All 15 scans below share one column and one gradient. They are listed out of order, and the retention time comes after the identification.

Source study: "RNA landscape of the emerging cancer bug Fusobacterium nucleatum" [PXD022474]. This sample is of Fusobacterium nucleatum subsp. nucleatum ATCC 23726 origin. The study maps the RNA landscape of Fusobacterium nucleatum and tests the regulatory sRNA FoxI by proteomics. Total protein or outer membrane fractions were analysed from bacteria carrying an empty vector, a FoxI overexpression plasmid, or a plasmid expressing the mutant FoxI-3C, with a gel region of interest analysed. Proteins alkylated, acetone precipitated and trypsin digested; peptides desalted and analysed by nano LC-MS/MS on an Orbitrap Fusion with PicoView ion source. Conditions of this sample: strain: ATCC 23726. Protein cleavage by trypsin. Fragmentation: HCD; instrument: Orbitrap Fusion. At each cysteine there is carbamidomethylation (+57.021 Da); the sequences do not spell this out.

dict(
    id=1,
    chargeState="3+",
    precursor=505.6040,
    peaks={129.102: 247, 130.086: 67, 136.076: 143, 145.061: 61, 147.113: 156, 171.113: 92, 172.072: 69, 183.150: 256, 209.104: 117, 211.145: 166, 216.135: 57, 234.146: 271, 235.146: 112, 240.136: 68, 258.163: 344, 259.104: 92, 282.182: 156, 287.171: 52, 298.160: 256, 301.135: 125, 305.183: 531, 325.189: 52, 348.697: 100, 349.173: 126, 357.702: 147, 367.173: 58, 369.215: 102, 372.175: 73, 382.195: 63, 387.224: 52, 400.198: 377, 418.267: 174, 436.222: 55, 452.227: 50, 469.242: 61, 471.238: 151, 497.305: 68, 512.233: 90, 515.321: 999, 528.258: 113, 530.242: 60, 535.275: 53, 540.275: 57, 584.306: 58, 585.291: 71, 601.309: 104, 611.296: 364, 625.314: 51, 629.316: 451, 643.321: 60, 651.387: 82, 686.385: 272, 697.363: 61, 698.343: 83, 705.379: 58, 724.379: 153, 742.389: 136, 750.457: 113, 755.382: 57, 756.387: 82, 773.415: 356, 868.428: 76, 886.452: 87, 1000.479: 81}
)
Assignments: 129.102 is y1-H2O+; 130.086 is y1-NH3+; 136.076 is imm(Y); 145.061 is int(SG); 147.113 is y1+; 172.072 is int(GN); 183.150 is int(PI-CO); 209.104 is int(HA); 211.145 is int(PI); 216.135 is y2-H2O+; 234.146 is y2+; 235.146 is a2+; 258.163 is y5++; 259.104 is int(SGN); 282.182 is int(PIA); 287.171 is y3-H2O+; 305.183 is y3+; 325.189 is int(NPI); 367.173 is int(HAGT); 369.215 is int(PIAS); 400.198 is b3+; 418.267 is y4+; 471.238 is b4+; 497.305 is y5-H2O+; 515.321 is y5+; 528.258 is b5+; 540.275 is b11-H2O++; 611.296 is b6-H2O+; 686.385 is y7+; 724.379 is b7-H2O+; 742.389 is b7+; 756.387 is y8-NH3+; 773.415 is y8+; 868.428 is b9-H2O+; 886.452 is b9+; 1000.479 is b10+
Top hit: VYHAGTLSGNPIASK (99%)
Recorded at 22.2 min

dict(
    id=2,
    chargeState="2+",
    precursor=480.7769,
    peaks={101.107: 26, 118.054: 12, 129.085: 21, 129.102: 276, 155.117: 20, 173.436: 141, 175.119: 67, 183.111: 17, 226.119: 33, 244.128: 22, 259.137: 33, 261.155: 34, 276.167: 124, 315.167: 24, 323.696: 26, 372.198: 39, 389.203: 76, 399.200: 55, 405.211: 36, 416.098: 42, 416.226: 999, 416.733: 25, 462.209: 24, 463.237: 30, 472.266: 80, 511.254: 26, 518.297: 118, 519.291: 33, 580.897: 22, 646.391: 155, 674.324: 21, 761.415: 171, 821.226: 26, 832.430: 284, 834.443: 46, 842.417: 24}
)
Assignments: 101.107 is a1+; 175.119 is y1+; 183.111 is b2-NH3+; 259.137 is y2-NH3+; 276.167 is y2+; 315.167 is b3+; 323.696 is y5++; 405.211 is y3+; 416.733 is y7++; 472.266 is prec-NH3++; 518.297 is y4+; 646.391 is y5+; 761.415 is y6+
Top hit: KADKLETR (99%)
Recorded at 12.9 min

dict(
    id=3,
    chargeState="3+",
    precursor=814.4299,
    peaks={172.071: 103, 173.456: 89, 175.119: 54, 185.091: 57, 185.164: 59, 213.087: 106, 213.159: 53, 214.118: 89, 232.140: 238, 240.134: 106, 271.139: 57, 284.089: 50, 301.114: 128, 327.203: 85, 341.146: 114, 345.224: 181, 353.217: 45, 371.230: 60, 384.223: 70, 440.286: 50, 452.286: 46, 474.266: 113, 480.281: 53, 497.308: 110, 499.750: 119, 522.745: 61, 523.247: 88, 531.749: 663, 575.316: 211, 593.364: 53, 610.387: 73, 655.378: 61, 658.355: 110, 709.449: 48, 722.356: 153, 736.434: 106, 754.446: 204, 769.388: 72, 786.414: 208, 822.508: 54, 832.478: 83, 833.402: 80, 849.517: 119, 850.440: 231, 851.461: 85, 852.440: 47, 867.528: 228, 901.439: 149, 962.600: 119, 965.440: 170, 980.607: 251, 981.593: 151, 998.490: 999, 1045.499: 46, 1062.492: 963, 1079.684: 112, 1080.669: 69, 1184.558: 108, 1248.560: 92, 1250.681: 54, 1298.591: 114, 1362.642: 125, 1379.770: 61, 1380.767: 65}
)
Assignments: 172.071 is int(NG); 175.119 is y1+; 185.091 is int(PD-CO); 185.164 is int(VL-CO); 213.087 is int(PD); 213.159 is int(VL); 214.118 is int(NV); 232.140 is y2+; 240.134 is b2-H2O+; 271.139 is int(VNG); 301.114 is int(NGE); 327.203 is int(LNV); 341.146 is int(PDQ); 345.224 is y3+; 353.217 is b3-H2O+; 371.230 is b3+; 384.223 is int(GLNV); 440.286 is int(LNVL); 474.266 is y4+; 499.750 is y9-CH4SO++; 522.745 is y9-H2O++; 531.749 is y9++; 575.316 is y5+; 655.378 is b6+; 658.355 is y6-CH4SO+; 722.356 is y6+; 736.434 is b7-H2O+; 754.446 is b7+; 786.414 is y7-CH4SO+; 849.517 is b8-H2O+; 851.461 is b16-H2O++; 867.528 is b8+; 901.439 is y8-CH4SO+; 962.600 is b9-H2O+; 965.440 is y8+; 980.607 is b9+; 998.490 is y9-CH4SO+; 1062.492 is y9+; 1079.684 is b10+; 1184.558 is y11-CH4SO+; 1248.560 is y11+; 1298.591 is y12-CH4SO+; 1379.770 is b13+; 1380.767 is b13+ 13C
Top hit: EKLGLNVLLVNGEPDQM[Oxidation]TEIGR (99%)
Recorded at 31.0 min

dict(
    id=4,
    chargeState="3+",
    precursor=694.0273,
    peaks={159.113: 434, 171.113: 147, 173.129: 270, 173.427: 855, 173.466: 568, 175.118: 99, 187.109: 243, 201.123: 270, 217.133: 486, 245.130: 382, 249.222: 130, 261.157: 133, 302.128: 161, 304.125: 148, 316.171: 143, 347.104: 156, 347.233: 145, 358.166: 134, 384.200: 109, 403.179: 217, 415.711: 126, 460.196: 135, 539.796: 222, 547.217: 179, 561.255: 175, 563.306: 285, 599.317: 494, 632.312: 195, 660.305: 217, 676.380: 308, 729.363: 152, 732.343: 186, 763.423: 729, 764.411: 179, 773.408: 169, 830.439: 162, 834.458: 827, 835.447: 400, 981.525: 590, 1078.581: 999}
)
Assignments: 171.113 is int(IG); 173.129 is a2+; 201.123 is b2+; 217.133 is int(PF-CO); 245.130 is int(PF); 347.104 is int(GCE); 347.233 is y3+; 539.796 is y10++; 547.217 is b5+; 563.306 is y5+; 632.312 is a6+; 660.305 is b6+; 676.380 is y6+; 763.423 is y7+; 834.458 is y8+; 981.525 is y9+; 1078.581 is y10+
Top hit: VTGCEIIGATPFASLTDSLK (99%)
Recorded at 36.2 min

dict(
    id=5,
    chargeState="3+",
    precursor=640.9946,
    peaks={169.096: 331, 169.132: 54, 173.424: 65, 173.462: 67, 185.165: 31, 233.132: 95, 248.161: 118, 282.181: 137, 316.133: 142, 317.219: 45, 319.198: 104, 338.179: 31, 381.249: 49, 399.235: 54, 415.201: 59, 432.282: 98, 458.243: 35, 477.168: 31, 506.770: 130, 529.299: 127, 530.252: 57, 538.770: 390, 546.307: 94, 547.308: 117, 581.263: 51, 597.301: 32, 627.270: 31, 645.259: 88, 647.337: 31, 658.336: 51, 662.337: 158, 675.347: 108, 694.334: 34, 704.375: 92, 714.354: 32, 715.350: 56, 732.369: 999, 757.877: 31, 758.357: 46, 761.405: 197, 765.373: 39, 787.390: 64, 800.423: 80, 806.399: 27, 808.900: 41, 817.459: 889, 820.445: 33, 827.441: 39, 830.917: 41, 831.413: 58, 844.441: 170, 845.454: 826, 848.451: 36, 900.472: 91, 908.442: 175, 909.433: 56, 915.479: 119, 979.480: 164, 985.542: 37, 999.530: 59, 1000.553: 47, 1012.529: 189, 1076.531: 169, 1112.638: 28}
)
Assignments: 169.096 is int(PA); 248.161 is y2+; 282.181 is int(LPA); 316.133 is int(PAM[Oxidation]); 319.198 is y3+; 338.179 is b5++; 399.235 is b3+; 415.201 is int(PAM[Oxidation]V); 432.282 is y4+; 477.168 is int(M[Oxidation]VDD); 506.770 is y10-CH4SO++; 529.299 is y5-H2O+; 530.252 is y10-NH3++; 538.770 is y10++; 546.307 is b4+; 547.308 is y5+; 645.259 is int(PAM[Oxidation]VDD); 662.337 is y6+; 675.347 is b5+; 704.375 is a6+; 714.354 is b6-H2O+; 732.369 is b6+; 761.405 is y7+; 817.459 is a7+; 827.441 is b7-H2O+; 844.441 is y8-CH4SO+; 845.454 is b7+; 908.442 is y8+; 915.479 is y9-CH4SO+; 979.480 is y9+; 1012.529 is y10-CH4SO+; 1076.531 is y10+
Top hit: REIFEGLPAM[Oxidation]VDDIATK (99%)
Recorded at 30.0 min

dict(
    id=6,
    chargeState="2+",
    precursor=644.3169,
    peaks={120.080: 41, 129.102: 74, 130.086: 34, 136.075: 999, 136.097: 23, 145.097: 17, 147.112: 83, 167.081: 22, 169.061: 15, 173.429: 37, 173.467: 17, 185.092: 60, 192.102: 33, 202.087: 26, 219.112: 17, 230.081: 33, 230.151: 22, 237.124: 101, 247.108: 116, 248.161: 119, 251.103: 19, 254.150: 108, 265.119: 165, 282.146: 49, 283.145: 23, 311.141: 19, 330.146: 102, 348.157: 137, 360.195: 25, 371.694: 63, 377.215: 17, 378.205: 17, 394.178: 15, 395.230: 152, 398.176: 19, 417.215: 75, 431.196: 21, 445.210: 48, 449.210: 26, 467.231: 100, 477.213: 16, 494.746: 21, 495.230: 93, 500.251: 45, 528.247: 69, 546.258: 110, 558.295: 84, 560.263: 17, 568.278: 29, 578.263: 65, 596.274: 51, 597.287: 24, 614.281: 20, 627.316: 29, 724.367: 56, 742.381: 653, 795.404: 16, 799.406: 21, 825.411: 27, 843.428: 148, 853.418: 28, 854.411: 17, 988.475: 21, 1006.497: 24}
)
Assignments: 120.080 is imm(F); 129.102 is y1-H2O+; 130.086 is y1-NH3+; 136.075 is imm(Y); 147.112 is y1+; 167.081 is int(PS-H2O); 169.061 is b2+; 185.092 is int(PS); 230.151 is y2-H2O+; 248.161 is y2+; 251.103 is int(SY); 254.150 is a3+; 265.119 is b3-NH3+; 282.146 is b3+; 283.145 is int(YF-CO); 311.141 is int(YF); 330.146 is int(PSY-H2O); 348.157 is int(PSY); 371.694 is y6++; 378.205 is y3-NH3+; 395.230 is y3+; 398.176 is int(SYF); 417.215 is a4+; 445.210 is b4+; 494.746 is y8-H2O++; 528.247 is b5-H2O+; 546.258 is b5+; 558.295 is y4+; 596.274 is int(PSYFT); 627.316 is y5-H2O+; 724.367 is y6-H2O+; 742.381 is y6+; 825.411 is y7-H2O+; 843.428 is y7+; 988.475 is y8-H2O+; 1006.497 is y8+
Top hit: [Gln->pyro-Glu]-QGIYTPSYFTK (99%)
Recorded at 32.7 min

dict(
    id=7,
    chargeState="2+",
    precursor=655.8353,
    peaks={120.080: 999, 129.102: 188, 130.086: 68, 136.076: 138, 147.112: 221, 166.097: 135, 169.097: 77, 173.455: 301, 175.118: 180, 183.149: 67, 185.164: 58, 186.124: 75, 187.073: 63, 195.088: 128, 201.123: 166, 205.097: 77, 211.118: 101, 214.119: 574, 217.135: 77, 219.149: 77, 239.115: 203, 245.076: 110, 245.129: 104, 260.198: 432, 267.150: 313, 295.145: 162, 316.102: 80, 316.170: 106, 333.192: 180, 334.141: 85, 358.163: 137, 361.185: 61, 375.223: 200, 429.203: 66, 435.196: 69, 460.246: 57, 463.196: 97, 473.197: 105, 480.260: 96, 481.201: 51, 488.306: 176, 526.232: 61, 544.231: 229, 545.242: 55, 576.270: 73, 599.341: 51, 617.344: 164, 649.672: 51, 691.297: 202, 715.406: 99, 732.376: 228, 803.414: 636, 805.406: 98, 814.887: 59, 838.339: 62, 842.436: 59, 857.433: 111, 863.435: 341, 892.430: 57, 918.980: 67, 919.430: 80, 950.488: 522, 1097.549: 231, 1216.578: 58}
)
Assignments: 120.080 is imm(F); 129.102 is y1-H2O+; 130.086 is y1-NH3+; 147.112 is y1+; 186.124 is a3+; 187.073 is int(AD); 214.119 is b3+; 245.076 is int(DE); 260.198 is y2+; 267.150 is int(FF-CO); 295.145 is int(FF); 333.192 is a4+; 334.141 is int(FAD); 358.163 is int(DEL); 361.185 is b4+; 375.223 is y3+; 488.306 is y4+; 599.341 is y5-H2O+; 617.344 is y5+; 732.376 is y6+; 803.414 is y7+; 950.488 is y8+; 1097.549 is y9+
Top hit: GGVFFADELDIK (99%)
Recorded at 33.8 min

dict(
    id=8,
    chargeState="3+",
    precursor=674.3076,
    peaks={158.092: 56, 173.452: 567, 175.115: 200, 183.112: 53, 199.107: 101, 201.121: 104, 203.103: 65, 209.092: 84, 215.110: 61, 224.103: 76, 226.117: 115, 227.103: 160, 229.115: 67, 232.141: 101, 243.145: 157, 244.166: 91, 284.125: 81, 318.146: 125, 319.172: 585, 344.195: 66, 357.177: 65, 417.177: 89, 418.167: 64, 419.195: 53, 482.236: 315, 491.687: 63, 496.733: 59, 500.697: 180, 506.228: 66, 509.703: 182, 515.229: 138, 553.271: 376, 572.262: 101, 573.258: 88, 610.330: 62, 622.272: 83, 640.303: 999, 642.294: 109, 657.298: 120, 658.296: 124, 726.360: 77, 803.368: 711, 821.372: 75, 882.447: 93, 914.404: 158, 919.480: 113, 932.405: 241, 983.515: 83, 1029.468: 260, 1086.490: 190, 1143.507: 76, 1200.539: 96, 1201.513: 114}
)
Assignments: 158.092 is y1-NH3+; 199.107 is int(PE-CO); 209.092 is int(PE-H2O); 215.110 is y2-NH3+; 226.117 is b2-NH3+; 227.103 is int(PE); 232.141 is y2+; 243.145 is b2+; 284.125 is int(GPE); 344.195 is b3+; 482.236 is y4+; 496.733 is b9++; 506.228 is y9-H2O++; 515.229 is y9++; 553.271 is y5+; 640.303 is y6+; 803.368 is y7+; 821.372 is b7+; 914.404 is y8-H2O+; 932.405 is y8+; 1029.468 is y9+; 1086.490 is y10+; 1200.539 is y11+; 1201.513 is b11-NH3+
Top hit: NKTESNFNGPEYSASYGR (99%)
Recorded at 21.9 min

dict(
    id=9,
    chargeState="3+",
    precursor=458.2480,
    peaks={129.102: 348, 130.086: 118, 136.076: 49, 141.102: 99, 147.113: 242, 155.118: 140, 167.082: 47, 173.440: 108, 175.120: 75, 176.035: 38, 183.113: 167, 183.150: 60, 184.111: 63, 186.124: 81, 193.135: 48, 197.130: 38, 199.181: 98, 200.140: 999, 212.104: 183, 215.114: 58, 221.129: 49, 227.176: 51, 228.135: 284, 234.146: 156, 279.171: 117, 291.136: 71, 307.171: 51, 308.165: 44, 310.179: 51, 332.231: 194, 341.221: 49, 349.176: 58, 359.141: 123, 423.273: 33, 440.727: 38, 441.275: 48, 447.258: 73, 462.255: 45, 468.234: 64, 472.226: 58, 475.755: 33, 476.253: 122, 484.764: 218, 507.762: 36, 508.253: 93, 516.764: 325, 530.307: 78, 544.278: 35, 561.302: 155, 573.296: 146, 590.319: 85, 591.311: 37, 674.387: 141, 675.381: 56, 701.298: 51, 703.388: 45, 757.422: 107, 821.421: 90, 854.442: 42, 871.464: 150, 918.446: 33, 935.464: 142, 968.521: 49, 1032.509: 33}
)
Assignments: 129.102 is y1-H2O+; 130.086 is y1-NH3+; 147.113 is y1+; 184.111 is int(PN-CO); 186.124 is int(GK); 199.181 is int(II-CO); 200.140 is a2+; 212.104 is int(PN); 227.176 is int(II); 228.135 is b2+; 332.231 is y3+; 341.221 is b3+; 359.141 is int(PNM[Oxidation]); 447.258 is y4+; 468.234 is y8++; 472.226 is int(IPNM[Oxidation]); 484.764 is y9-CH4SO++; 507.762 is y9-H2O++; 508.253 is y9-NH3++; 516.764 is y9++; 544.278 is y5-NH3+; 561.302 is y5+; 674.387 is y6+; 701.298 is int(PNM[Oxidation]LND); 757.422 is y7-CH4SO+; 821.421 is y7+; 871.464 is y8-CH4SO+; 918.446 is y8-NH3+; 935.464 is y8+; 968.521 is y9-CH4SO+; 1032.509 is y9+
Top hit: NIIPNM[Oxidation]LNDGKK (99%)
Recorded at 22.8 min

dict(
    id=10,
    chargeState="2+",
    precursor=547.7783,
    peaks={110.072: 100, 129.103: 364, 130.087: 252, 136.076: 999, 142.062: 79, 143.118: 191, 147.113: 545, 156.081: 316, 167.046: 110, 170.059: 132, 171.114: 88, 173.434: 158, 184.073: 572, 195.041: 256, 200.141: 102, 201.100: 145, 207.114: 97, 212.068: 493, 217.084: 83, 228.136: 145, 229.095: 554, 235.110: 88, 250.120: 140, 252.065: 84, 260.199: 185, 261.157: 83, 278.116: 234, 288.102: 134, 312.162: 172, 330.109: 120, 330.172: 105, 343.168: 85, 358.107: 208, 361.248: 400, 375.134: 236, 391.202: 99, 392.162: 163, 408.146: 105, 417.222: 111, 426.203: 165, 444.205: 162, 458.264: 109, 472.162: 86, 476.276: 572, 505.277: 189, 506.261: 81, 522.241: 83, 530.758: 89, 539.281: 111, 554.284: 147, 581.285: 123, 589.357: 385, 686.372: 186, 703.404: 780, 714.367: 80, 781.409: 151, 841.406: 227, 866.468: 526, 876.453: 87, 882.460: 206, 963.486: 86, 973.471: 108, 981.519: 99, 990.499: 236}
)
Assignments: 129.103 is y1-H2O+; 130.087 is y1-NH3+; 136.076 is imm(Y); 147.113 is y1+; 200.141 is int(NI-CO); 201.100 is a2+; 212.068 is b2-NH3+; 217.084 is int(DT); 228.136 is int(NI); 229.095 is b2+; 250.120 is int(NY-CO); 260.199 is y2+; 278.116 is int(NY); 361.248 is y3+; 375.134 is b3-NH3+; 391.202 is int(YNI); 392.162 is b3+; 458.264 is y4-H2O+; 476.276 is y4+; 589.357 is y5+; 686.372 is y6-NH3+; 703.404 is y6+; 866.468 is y7+; 963.486 is y8-NH3+
Top hit: NNYNIDTIK (99%)
Recorded at 23.7 min

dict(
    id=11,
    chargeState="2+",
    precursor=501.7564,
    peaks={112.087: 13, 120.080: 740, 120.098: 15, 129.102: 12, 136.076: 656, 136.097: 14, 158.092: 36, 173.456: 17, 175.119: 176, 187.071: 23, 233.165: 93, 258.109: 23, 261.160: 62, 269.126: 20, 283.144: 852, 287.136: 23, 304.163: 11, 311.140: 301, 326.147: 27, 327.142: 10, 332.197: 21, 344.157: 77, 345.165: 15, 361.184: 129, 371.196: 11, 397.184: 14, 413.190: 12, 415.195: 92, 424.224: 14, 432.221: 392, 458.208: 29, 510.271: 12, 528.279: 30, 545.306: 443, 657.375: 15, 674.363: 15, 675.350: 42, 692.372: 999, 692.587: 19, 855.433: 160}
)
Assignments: 112.087 is imm(R-NH3); 120.080 is imm(F); 136.076 is imm(Y); 158.092 is y1-NH3+; 175.119 is y1+; 187.071 is int(GE); 233.165 is int(FL-CO); 258.109 is int(AGE); 261.160 is int(FL); 283.144 is a2+; 287.136 is y2-NH3+; 304.163 is y2+; 311.140 is b2+; 332.197 is int(FLA); 344.157 is y3-NH3+; 361.184 is y3+; 371.196 is int(LAGE); 415.195 is y4-NH3+; 424.224 is int(YFL); 432.221 is y4+; 458.208 is b3+; 528.279 is y5-NH3+; 545.306 is y5+; 674.363 is y6-H2O+; 675.350 is y6-NH3+; 692.372 is y6+; 855.433 is y7+
Top hit: FYFLAGER (99%)
Recorded at 30.7 min

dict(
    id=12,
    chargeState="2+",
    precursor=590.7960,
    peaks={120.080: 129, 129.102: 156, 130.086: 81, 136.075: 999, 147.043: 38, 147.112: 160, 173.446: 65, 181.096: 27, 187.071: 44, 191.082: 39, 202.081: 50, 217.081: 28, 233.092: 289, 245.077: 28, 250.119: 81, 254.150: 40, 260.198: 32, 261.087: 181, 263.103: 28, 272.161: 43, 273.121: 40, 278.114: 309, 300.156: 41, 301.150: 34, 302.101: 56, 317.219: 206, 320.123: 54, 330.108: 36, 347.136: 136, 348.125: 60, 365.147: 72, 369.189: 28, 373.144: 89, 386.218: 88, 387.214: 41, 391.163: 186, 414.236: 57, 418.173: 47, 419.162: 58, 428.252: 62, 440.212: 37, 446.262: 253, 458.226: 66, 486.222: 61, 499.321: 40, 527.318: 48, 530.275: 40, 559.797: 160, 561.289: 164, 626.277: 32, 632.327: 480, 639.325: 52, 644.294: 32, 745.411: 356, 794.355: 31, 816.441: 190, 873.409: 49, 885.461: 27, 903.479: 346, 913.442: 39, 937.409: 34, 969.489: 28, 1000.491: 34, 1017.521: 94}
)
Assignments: 129.102 is y1-H2O+; 130.086 is y1-NH3+; 136.075 is imm(Y); 147.112 is y1+; 187.071 is int(AD); 202.081 is int(NS); 217.081 is int(DE-CO); 245.077 is int(DE); 250.119 is a2+; 254.150 is int(SAI-H2O); 260.198 is y2+; 261.087 is b2-NH3+; 272.161 is int(SAI); 273.121 is int(NSA); 278.114 is b2+; 300.156 is int(IAD); 302.101 is int(DEG); 317.219 is y3+; 347.136 is b3-H2O+; 365.147 is b3+; 418.173 is b4-H2O+; 428.252 is y4-H2O+; 446.262 is y4+; 561.289 is y5+; 632.327 is y6+; 745.411 is y7+; 816.441 is y8+; 885.461 is y9-H2O+; 903.479 is y9+; 1000.491 is y10-NH3+; 1017.521 is y10+
Top hit: YNSAIADEGLK (99%)
Recorded at 23.4 min

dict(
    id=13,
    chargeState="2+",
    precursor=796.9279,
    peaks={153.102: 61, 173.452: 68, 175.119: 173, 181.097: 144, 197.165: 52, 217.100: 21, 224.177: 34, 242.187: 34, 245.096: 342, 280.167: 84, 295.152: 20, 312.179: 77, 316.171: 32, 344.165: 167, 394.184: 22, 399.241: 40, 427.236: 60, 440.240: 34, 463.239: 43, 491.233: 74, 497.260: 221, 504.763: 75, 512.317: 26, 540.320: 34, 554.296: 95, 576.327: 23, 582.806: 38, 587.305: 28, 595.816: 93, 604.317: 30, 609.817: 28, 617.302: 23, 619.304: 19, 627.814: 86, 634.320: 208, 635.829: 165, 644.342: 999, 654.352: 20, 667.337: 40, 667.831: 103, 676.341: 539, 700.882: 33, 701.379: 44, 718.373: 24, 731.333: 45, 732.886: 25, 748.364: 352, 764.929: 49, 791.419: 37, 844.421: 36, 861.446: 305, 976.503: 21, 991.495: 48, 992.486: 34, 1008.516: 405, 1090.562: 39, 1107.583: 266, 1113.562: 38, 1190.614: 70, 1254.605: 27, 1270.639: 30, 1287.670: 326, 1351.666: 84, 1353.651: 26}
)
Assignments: 175.119 is y1+; 217.100 is int(PM[Oxidation]-CO); 224.177 is b2-H2O+; 242.187 is b2+; 245.096 is int(PM[Oxidation]); 295.152 is y2-NH3+; 312.179 is y2+; 344.165 is int(PM[Oxidation]V); 440.240 is y3+; 491.233 is int(PM[Oxidation]VF); 497.260 is y4+; 504.763 is y8++; 554.296 is y9++; 595.816 is y10-CH4SO++; 604.317 is int(PM[Oxidation]VFL); 619.304 is y10-NH3++; 627.814 is y10++; 634.320 is y5+; 644.342 is y11-CH4SO++; 667.831 is y11-NH3++; 676.341 is y11++; 700.882 is y12-CH4SO++; 701.379 is y12-CH4SO++ 13C; 731.333 is y6-NH3+; 732.886 is y12++; 748.364 is y6+; 764.929 is prec-CH4SO++; 844.421 is y7-NH3+; 861.446 is y7+; 991.495 is y8-NH3+; 1008.516 is y8+; 1090.562 is y9-NH3+; 1107.583 is y9+; 1190.614 is y10-CH4SO+; 1287.670 is y11-CH4SO+; 1351.666 is y11+
Top hit: KIPM[Oxidation]VFLNHGQHR (99%)
Recorded at 21.4 min

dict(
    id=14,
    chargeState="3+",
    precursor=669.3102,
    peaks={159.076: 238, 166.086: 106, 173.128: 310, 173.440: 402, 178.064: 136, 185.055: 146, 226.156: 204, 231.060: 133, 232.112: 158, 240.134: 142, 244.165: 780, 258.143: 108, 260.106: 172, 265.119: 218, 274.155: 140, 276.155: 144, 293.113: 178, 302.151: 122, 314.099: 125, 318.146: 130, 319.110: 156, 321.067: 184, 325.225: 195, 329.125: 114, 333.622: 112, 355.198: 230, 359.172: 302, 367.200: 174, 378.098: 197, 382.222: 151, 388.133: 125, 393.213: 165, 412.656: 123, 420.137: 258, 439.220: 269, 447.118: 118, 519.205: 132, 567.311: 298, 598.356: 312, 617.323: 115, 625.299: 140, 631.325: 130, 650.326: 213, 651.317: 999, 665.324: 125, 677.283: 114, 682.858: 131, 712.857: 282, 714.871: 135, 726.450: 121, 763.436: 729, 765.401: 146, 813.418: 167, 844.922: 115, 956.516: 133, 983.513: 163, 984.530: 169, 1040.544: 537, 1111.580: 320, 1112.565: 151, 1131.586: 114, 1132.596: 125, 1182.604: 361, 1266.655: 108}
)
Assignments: 159.076 is b2+; 258.143 is y2-H2O+; 276.155 is y2+; 318.146 is int(VM[Oxidation]A); 319.110 is b3+; 325.225 is int(PVK); 382.222 is y6++; 420.137 is int(CCV); 439.220 is y3+; 519.205 is int(CCVV); 567.311 is y4+; 665.324 is y12++; 677.283 is b6+; 714.871 is y13++; 763.436 is y6+; 983.513 is y8+; 1040.544 is y9+; 1111.580 is y10+; 1182.604 is y11+
Top hit: SACCVVM[Oxidation]AAGGYPVKYEK (99%)
Recorded at 23.8 min

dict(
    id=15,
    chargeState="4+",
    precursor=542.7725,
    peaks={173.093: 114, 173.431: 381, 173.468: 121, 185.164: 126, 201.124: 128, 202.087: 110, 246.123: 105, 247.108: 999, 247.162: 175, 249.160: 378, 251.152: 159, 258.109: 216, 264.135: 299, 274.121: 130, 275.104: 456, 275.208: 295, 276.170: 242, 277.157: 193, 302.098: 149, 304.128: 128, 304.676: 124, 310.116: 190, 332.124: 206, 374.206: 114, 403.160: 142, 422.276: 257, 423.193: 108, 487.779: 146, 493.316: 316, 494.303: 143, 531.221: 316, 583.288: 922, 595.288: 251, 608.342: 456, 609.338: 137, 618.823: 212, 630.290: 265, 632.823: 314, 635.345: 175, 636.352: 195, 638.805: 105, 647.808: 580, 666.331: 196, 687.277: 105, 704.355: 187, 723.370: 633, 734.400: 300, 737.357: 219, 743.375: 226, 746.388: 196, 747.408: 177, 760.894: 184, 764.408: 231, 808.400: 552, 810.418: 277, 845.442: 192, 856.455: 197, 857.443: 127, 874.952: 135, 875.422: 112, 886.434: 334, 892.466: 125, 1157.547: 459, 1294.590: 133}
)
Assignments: 247.162 is y4++; 251.152 is int(LH); 258.109 is int(GAE); 264.135 is a2+; 274.121 is b2-H2O+; 275.104 is b2-NH3+; 275.208 is y2+; 276.170 is int(FK); 302.098 is int(DDA); 304.676 is y5++; 310.116 is int(HGD); 332.124 is b3-NH3+; 403.160 is b4-NH3+; 422.276 is y3+; 493.316 is y4+; 531.221 is b5-H2O+; 583.288 is b11-H2O++; 608.342 is y5+; 630.290 is b6-H2O+; 632.823 is b12-H2O++; 638.805 is y11-H2O++; 647.808 is y11++; 704.355 is y12++; 723.370 is y6+; 743.375 is b7-H2O+; 760.894 is y13++; 810.418 is y14++; 856.455 is b8-H2O+; 857.443 is b8-NH3+; 874.952 is y15++; 886.434 is y7+; 1157.547 is y10+; 1294.590 is y11+
Top hit: QYGAEVILHGDVYDDAFKK (99%)
Recorded at 28.1 min